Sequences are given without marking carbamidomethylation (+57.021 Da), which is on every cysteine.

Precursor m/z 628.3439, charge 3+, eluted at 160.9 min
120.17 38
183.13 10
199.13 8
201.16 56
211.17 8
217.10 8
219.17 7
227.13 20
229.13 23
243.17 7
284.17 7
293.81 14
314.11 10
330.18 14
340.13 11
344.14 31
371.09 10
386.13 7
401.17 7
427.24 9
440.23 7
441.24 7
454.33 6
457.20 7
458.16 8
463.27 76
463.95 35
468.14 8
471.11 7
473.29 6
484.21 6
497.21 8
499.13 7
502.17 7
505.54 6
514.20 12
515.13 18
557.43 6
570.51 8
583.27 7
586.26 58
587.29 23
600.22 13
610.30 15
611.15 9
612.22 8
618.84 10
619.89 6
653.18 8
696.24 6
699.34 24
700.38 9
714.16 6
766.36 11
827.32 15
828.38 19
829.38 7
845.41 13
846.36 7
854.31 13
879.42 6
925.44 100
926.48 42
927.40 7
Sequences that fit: {"DLDLGPFSLPELPLQTK": 0.99}
Mods: none | Chemical formula: C87H139N19O27 | Monoisotopic mass: 1882.0088 Da | Explained intensity: 58% | Bond coverage: 9 of 16 | Observed mass: 1882.010 Da
Peak identities: imm(F) at 120.17, a2 at 201.16, b2 at 229.13, y5++ at 293.81, b3 at 344.14, b4 at 457.20, y8++ at 463.27, b5 at 514.20, a6 at 583.27, y5 at 586.26, y5 isotope at 587.29, y6 at 699.34, y6 isotope at 700.38, b8-H2O at 827.32, y7 at 828.38, y7 isotope at 829.38, b8 at 845.41, b8 isotope at 846.36, y8 at 925.44, y8 isotope at 926.48

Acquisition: For digestion, trypsin was used. For these spectra the fragmentation method was HCD. Fragment masses are of low resolution, good to about 0.5 m/z.